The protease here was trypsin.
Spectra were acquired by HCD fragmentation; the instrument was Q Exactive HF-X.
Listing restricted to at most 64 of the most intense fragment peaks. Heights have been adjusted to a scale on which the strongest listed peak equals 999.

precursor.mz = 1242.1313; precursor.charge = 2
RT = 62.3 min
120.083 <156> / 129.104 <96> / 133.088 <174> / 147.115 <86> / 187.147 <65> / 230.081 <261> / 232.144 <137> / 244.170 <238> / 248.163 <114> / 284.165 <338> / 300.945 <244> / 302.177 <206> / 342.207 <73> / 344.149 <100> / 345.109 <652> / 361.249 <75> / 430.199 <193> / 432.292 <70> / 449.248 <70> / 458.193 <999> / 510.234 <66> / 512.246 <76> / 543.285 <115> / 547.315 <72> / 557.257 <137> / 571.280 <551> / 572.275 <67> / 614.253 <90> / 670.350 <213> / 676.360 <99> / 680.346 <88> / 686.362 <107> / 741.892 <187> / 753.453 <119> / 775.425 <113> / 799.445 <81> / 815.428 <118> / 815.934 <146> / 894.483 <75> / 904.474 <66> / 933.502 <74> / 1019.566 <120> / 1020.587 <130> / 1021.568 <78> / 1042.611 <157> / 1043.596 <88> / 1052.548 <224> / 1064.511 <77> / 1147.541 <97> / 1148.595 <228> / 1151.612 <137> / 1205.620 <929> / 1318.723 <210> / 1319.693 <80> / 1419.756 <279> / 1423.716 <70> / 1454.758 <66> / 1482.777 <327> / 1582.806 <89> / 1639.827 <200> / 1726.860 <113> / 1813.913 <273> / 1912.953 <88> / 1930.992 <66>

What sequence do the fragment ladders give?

The precursor ion at m/z 1242.1313 carries charge 2+, so its neutral mass is 2482.248 Da.

y series, read from the C-terminus, beginning at water plus a proton (19.018):
y1 147.115: +128.097 = K
y2 248.163: +101.048 = T
y3 361.249: +113.086 = L/I
y(n) 547.315: +186.066 = possibly W, or A + D, or E + G
y(n) 676.360: +129.045 = E
y(n) 775.425: +99.065 = V
y(n) 904.474: +129.049 = E
y(n) 1148.595: +244.121 = possibly F + P, or L/I + M
y(n) 1205.620: +57.025 = G
y(n) 1419.756: +214.136 = possibly L/I + T
y(n) 1582.806: +163.050 = Y
y(n) 1639.827: +57.021 = G
y(n) 1726.860: +87.033 = S
Difference between MH+ and the last y ion: 756.40 = a gap of unknown composition

b ladder as read from the N-terminus, with a proton (1.007) as the base:
b2 230.081: +229.074 = possibly D + N
b3 345.109: +115.028 = D
b4 458.193: +113.084 = L/I
b5 571.280: +113.087 = L/I
b6 670.350: +99.070 = V
b(n) 1064.511: +394.161 = a gap of unknown composition

The complement of y 1726.860 lies 87.05 from b 670.350: S

Partial sequence: [229.074]DLLVSSGY[214.136]G[244.121]EVE[186.066]LTK. Any L could be I.

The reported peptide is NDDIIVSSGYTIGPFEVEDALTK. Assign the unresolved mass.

- ND: calculated 229.070, observed 229.074
- TI: calculated 214.132, observed 214.136
- PF: calculated 244.121, observed 244.121
- DA: calculated 186.064, observed 186.066
Peptide mass: 2482.212 Da (calculated).

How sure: 99%
Fragment matches: b4 (458.193) | y11 (1205.620) | b3 (345.109) | b5 (571.280) | y13 (1419.756) | y17 (1813.913) | b2 (230.081) | y10 (1148.595) | b6 (670.350) | y15 (1639.827) | a4 (430.199) | immonium F (120.083) | a5 (543.285) | y2 (248.163) | y7 (775.425) | y16 (1726.860) | int DDI (344.149) | y6 (676.360) | b11-H2O (1147.541) | y1-H2O (129.104) | y14 (1582.806) | y1 (147.115) | b10 (1064.511) | y3 (361.249) | int DII (342.207) | y5 (547.315) | y8 (904.474)